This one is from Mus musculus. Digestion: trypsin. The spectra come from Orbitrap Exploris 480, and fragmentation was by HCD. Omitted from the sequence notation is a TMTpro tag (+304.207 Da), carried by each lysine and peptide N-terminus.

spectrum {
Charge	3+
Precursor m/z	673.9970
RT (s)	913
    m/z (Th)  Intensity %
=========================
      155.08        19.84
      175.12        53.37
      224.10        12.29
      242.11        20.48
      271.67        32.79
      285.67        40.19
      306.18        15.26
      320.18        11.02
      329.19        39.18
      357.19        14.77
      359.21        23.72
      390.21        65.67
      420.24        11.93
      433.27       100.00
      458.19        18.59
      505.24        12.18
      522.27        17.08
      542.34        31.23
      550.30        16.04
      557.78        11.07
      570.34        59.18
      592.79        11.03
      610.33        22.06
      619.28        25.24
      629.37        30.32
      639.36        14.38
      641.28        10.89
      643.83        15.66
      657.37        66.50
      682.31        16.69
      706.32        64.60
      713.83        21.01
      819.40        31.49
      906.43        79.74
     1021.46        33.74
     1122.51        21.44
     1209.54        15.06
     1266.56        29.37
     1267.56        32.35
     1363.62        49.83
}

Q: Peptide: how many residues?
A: 16 residues in total.

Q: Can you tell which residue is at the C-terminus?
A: Residue: arginine (R).

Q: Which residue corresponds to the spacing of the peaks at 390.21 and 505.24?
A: The spacing of 115.03 matches aspartate (D), whose residue mass is 115.03.

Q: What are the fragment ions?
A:
* 175.12 = y1 +R
* 390.21 = y3 +SQ
* 505.24 = y4 +D
* 619.28 = y5 +N
* 706.32 = y6 +S
* 819.40 = y7 +L
* 906.43 = y8 +S
* 1021.46 = y9 +D
* 1122.51 = y10 +T
* 1209.54 = y11 +S
* 1266.56 = y12 +G
* 1363.62 = y13 +P
* 682.31 = y13²⁺
* 433.27 = b1 +Q
* 570.34 = b2 +H
* 285.67 = b2²⁺
* 657.37 = b3 +S
* 329.19 = b3²⁺
* 557.78 = b8²⁺
* 639.36 = b3-H2O
* 320.18 = b3-H2O²⁺
* 542.34 = a2
* 629.37 = a3
* 155.08 = int PG
* 224.10 = int SPG-H2O
* 242.11 = int SPG
* 458.19 = int PGSTD
* 1267.56 = y12 M+1

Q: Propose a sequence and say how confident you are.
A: QHSPGSTDSLSNDSQR
Est. probability: 99%
Runners-up: -

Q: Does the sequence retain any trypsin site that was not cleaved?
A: No missed cleavages.

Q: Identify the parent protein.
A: Protein CBFA2T2 (Cbfa2t2, O70374), residues 398 to 413.